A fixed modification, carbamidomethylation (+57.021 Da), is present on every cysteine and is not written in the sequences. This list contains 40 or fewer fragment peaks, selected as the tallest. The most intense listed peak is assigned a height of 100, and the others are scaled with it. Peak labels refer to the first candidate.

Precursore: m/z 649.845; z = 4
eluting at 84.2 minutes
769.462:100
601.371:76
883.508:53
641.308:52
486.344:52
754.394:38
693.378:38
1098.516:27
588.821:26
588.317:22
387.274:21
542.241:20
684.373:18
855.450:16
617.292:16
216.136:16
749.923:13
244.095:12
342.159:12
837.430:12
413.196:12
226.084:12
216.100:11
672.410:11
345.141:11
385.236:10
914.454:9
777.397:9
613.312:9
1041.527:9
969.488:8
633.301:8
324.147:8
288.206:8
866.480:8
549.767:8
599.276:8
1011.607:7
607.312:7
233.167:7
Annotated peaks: 216.100: internal TN | 216.136: internal SK | 226.084: internal NE-H2O | 244.095: internal NE | 288.206: y2 | 324.147: b3-H2O | 342.159: b3 | 345.141: internal TNE | 385.236: y7²⁺ | 387.274: y3 | 413.196: b4 | 486.344: y4 | 542.241: b5 | 549.767: b10²⁺ | 601.371: y5 | 613.312: a6 | 641.308: b6 | 672.410: y6 | 684.373: y13-H2O²⁺ | 693.378: y13²⁺ | 749.923: y14²⁺ | 754.394: b7 | 769.462: y7 | 837.430: b8-H2O | 855.450: b8 | 866.480: y8-NH3 | 883.508: y8 | 914.454: b17²⁺ | 969.488: b9 | 1011.607: y9
Assignment: GFHAEVITNELGTESKNPADVVIR
Reliability: confident
Modifications: none; Elemental formula: C113H182N32O38; Backbone bonds with an ion: 17 of 23; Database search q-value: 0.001; Source protein: Cuticular protein, putative (IscW_ISCW008454, B7PRE4); Protein positions: 79-102; Precursor neutral mass: 2595.351 Da; Peptide ends: one end was not made by the enzyme; Residues the ladder does not order: G1-H3, G12-S15, I23-R24

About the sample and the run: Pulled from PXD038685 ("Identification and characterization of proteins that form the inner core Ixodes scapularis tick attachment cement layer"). Species in the dataset: Ixodes scapularis and Oryctolagus cuniculus. Digestion enzyme: trypsin. The instrument was Q Exactive HF.